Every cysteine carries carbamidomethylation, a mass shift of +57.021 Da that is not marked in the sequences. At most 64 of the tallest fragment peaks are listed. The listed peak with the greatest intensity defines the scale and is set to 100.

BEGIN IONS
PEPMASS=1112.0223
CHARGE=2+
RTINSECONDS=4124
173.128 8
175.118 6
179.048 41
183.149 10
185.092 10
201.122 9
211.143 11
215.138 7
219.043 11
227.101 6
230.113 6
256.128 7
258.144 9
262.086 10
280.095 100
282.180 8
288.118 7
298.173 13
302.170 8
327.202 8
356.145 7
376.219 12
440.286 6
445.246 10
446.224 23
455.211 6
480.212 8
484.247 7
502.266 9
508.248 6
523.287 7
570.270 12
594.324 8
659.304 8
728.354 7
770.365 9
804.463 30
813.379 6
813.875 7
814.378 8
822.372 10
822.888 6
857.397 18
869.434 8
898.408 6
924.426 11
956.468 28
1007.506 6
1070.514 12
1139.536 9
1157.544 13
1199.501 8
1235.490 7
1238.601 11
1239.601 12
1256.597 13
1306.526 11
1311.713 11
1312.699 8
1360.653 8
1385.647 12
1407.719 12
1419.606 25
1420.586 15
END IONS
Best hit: GETFSCMVGHEALPLAFTQK
Probability correct: 85%
Next best: nothing close
Formula: C98H151N25O30S2 | Calculated monoisotopic mass: 2222.0500 Da | Precursor error: -9.0 ppm | Bond coverage: 8 of 19 | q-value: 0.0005
Annotation:
258.144,y2-NH3
288.118,b3
376.219,y3
523.287,y4
594.324,y5
804.463,y7
924.426,b17^2
1235.490,b11
1306.526,b12
1311.713,y12
1419.606,b13

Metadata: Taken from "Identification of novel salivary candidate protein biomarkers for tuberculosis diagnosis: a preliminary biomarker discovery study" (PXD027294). Taxonomy: Homo sapiens. Recorded for this sample: material: saliva. The sample was digested using trypsin. Mass spectrometer: Q Exactive. Fragmentation method: HCD.